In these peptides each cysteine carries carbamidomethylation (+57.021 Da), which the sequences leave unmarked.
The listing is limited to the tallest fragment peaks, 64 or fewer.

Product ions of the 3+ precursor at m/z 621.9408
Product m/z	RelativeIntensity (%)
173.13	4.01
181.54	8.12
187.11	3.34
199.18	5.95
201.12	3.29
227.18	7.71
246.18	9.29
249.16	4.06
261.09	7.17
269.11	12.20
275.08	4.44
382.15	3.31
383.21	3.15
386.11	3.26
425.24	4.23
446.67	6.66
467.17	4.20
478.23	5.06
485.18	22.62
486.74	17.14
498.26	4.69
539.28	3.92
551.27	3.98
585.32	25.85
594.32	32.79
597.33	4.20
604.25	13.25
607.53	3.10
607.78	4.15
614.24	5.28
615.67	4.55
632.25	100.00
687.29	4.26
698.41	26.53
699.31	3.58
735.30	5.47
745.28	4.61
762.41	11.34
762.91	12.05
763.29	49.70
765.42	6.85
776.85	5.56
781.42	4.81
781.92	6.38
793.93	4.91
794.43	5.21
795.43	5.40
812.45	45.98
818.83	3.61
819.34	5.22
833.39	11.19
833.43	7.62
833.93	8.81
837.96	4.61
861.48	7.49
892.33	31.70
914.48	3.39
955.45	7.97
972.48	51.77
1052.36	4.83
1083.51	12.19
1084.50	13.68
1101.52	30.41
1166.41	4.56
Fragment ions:
246.18 → y2
261.09 → internal ME
269.11 → b2
275.08 → internal CN
382.15 → b6++
446.67 → b7++
467.17 → b4-H2O
478.23 → y8-NH3++
485.18 → b4
486.74 → y8++
551.27 → y9++
585.32 → y5
604.25 → a5
607.78 → y10-H2O++
614.24 → b5-H2O
632.25 → b5
698.41 → y6
735.30 → a6
745.28 → b6-H2O
763.29 → b6
795.43 → y7-NH3
812.45 → y7
892.33 → b7
955.45 → y8-NH3
972.48 → y8
1052.36 → b8
1083.51 → y9-H2O
1084.50 → y9-NH3
1101.52 → y9
1166.41 → b9
Match: HMSEFMECNLN[Ammonia-loss]ELVK, 0.70; or anything else, 0.30

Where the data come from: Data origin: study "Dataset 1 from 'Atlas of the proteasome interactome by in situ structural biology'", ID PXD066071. organism=Homo sapiens. Recorded for this sample: treatment: in situ SDA crosslinking with UV; fraction: SEC fraction 8. The peptides come from proteins digested with trypsin. Measured on Orbitrap Eclipse.